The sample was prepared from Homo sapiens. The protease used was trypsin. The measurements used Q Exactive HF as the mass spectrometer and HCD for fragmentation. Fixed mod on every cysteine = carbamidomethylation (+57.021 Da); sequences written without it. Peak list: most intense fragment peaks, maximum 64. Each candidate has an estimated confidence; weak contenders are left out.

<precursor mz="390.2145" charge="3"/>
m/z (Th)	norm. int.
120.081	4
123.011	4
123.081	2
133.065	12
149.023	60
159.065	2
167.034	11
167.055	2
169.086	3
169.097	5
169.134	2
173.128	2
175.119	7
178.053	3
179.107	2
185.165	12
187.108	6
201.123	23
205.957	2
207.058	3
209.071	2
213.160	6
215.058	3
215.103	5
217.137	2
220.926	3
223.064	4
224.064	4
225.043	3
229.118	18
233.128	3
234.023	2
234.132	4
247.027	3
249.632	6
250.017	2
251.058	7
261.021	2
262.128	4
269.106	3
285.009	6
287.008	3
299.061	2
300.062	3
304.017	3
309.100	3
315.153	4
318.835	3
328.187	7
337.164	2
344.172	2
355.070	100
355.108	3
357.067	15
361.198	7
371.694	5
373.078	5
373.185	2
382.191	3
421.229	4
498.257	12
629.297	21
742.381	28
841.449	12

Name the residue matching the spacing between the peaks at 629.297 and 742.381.
Peak-to-peak difference 113.084; matches leucine or isoleucine (L/I), residue mass 113.084.

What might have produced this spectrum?
VDLVLMHWR
Estimated confidence: near certain, 99%

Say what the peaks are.
175.119	y1
361.198	y2
498.257	y3
249.632	y3^2
629.297	y4
315.153	y4^2
742.381	y5
371.694	y5^2
841.449	y6
421.229	y6^2
215.103	b2
328.187	b3
344.172	y2-NH3
187.108	a2
382.191	internal LMH

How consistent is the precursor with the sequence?
Compared with the calculated m/z (390.2147), the error amounts to -0.5 ppm.

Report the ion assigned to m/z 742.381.
The peak at m/z 742.381 is assigned to y5, which represents the last 5 residues (LMHWR), charge 1+.

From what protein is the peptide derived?
DnaJ homolog subfamily C member 13 (DNAJC13, O75165), residues 719 to 727.

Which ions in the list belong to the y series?
y1, y2, y3, y4, y5 and y6.